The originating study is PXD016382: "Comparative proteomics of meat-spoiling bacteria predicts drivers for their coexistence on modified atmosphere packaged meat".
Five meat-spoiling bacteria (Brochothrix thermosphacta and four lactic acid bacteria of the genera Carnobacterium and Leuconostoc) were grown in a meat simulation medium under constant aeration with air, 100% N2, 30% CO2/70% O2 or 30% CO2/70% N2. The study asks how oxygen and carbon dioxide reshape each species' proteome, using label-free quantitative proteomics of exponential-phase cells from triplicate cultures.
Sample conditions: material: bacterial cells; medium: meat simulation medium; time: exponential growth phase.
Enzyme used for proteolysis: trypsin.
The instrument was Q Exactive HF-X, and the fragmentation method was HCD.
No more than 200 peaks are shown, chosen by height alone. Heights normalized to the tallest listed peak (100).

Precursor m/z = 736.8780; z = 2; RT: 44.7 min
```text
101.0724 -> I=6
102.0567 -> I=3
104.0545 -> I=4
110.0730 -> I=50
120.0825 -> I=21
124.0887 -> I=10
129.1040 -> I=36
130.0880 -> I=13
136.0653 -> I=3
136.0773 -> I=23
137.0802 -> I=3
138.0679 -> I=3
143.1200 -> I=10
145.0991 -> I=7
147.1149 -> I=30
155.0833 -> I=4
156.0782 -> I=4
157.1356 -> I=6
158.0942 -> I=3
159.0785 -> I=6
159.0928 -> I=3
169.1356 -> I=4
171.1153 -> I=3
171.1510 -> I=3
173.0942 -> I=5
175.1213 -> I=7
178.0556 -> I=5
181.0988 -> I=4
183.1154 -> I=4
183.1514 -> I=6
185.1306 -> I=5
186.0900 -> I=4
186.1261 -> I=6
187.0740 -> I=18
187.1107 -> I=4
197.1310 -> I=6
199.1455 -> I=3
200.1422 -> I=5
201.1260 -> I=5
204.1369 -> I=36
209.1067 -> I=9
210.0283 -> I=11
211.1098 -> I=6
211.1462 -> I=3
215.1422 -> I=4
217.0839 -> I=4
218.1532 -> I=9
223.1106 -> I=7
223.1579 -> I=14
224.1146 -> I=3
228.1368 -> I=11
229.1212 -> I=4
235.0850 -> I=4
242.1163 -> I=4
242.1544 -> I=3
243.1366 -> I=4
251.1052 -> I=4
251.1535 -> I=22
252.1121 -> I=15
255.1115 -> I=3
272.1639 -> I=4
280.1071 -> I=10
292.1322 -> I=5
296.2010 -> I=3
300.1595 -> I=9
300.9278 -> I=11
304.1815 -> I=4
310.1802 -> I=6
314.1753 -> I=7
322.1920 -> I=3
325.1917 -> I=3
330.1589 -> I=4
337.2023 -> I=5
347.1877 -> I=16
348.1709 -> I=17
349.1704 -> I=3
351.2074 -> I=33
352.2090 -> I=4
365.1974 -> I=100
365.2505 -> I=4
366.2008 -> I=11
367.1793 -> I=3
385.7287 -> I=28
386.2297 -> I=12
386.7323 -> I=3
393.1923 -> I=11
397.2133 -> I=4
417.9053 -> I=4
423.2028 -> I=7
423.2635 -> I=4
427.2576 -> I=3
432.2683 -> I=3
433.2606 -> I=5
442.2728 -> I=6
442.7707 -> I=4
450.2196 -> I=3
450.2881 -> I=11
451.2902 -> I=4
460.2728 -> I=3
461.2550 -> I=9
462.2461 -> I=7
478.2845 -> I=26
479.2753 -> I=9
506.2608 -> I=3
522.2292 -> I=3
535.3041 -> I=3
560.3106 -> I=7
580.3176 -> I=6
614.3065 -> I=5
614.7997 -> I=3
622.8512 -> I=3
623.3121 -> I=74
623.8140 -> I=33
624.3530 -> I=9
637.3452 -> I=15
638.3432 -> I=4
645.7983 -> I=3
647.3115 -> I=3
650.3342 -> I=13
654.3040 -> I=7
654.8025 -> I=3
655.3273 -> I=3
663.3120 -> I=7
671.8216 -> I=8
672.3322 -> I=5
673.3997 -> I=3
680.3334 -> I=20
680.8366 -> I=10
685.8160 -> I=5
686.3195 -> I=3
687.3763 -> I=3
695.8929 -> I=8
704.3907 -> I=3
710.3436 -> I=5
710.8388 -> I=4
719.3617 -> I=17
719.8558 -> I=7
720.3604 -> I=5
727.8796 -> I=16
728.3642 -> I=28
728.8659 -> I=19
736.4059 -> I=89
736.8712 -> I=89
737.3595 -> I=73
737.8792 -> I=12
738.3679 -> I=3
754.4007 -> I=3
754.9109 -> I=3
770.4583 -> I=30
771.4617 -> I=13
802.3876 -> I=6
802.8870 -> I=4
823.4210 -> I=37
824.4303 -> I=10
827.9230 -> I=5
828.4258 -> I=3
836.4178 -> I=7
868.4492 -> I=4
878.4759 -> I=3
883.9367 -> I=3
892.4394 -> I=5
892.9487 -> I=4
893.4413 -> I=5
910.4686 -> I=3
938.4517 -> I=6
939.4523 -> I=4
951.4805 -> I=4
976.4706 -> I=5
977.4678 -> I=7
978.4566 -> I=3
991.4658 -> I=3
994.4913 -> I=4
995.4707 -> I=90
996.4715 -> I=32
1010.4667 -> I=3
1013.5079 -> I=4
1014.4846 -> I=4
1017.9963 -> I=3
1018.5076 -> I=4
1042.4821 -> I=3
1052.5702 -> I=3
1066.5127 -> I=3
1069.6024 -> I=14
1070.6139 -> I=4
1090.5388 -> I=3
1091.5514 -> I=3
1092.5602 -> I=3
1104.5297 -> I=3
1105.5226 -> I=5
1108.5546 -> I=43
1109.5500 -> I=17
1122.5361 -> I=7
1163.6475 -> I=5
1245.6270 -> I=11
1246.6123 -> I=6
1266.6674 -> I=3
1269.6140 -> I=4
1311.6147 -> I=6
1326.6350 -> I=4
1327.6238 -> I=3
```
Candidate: INHLGDWGTQFGK, 99%
PTMs: none; Elemental formula: C67H97N19O19; Intensity explained: 54%; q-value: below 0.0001; Measured neutral mass: 1471.741 Da; Stretches of unproven order: none
Peak identities: 147.1149 y1, 204.1369 y2, 351.2074 y3, 580.3176 y5, 637.3452 y6, 823.4210 y7, 938.4517 y8, 995.4707 y9, 1108.5546 y10, 1245.6270 y11, 623.3121 y11++, 680.3334 y12++, 228.1368 b2, 365.1974 b3, 478.2845 b4, 535.3041 b5, 650.3342 b6, 836.4178 b7, 893.4413 b8, 994.4913 b9, 1122.5361 b10, 1269.6140 b11, 1326.6350 b12, 129.1040 y1-H2O, 130.0880 y1-NH3, 186.1261 y2-H2O, 187.1107 y2-NH3, 462.2461 y4-NH3, 978.4566 y9-NH3, 1090.5388 y10-H2O, 614.3065 y11-H2O++, 614.7997 y11-NH3++, 671.8216 y12-NH3++, 211.1098 b2-NH3, 347.1877 b3-H2O, 348.1709 b3-NH3, 460.2728 b4-H2O, 461.2550 b4-NH3, 976.4706 b9-H2O, 977.4678 b9-NH3, 1104.5297 b10-H2O, 1105.5226 b10-NH3, 200.1422 a2, 337.2023 a3, 450.2881 a4, 727.8796 prec-H2O++, 728.3642 prec-NH3++, 143.1200 internal LG-CO, 159.0785 internal GT, 171.1153 internal LG, 223.1579 internal HL-CO, 251.1535 internal HL, 252.1121 internal NH, 423.2028 internal HLGD, 101.0724 Imm-Q, 110.0730 Imm-H, 120.0825 Imm-F, 159.0928 Imm-W, 352.2090 y3 isotope, 366.2008 b3 isotope, 451.2902 a4 isotope, 623.8140 y11++ isotope, 638.3432 y6 isotope, 680.8366 y12++ isotope, 728.8659 prec-NH3++ isotope, 824.4303 y7 isotope, 939.4523 y8 isotope, 996.4715 y9 isotope, 1091.5514 y10-H2O isotope, 1092.5602 y10-H2O 2nd isotope, 1109.5500 y10 isotope